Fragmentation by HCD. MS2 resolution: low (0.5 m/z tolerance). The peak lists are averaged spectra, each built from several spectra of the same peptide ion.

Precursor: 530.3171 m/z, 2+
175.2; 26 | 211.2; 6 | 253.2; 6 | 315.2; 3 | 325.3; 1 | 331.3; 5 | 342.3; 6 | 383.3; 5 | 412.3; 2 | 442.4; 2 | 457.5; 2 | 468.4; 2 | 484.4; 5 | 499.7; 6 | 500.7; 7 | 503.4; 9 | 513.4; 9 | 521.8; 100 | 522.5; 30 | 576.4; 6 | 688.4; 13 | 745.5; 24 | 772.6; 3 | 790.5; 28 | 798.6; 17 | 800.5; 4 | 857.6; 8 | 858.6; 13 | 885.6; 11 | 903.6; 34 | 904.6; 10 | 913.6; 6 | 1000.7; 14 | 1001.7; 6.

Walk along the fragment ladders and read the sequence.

The precursor, m/z 530.3171 with charge state 2+, has neutral mass 1058.620 Da.

y series, C-terminal end first, starting from the mass of water plus a proton (19.018):
y1 175.2: +156.2 = R
y(n) 576.4: +401.2 = a gap, not read here
y(n) 790.5: +214.1 = tentatively D + V, or L/I + T, order unknown
y(n) 903.6: +113.1 = L/I
Gap from the last y ion to MH+: 156.0 = R

The b ladder begins at 1.007 (a proton) and is read from the N-terminus:
b(n) 383.3: +382.3 = a gap, not read here
b(n) 484.4: +101.1 = T
b(n) 798.6: +314.2 = tentatively K/Q + W, order unknown
b(n) 885.6: +87.0 = S
Gap from the last b ion to MH+ - H2O: 156.0 = R

From b 383.3, y 790.5 and the neutral mass: 113.2 = L/I

These steps get as far as RLLT[314.2 Da]SR, leaving the gaps open. Any L could be I.

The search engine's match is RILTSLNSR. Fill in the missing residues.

- SLN: calculated 314.159, observed 314.2
Its calculated mass is 1058.620 Da, and the precursor gives 1058.620.

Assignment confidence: 99%
Fragment matches: 175.2 y1; 576.4 y5; 790.5 y7; 903.6 y8; 383.3 b3; 484.4 b4; 798.6 b7; 885.6 b8; 772.6 y7-H2O; 253.2 b2-NH3; 857.6 a8; 521.8 prec-H2O++; 904.6 y8 isotope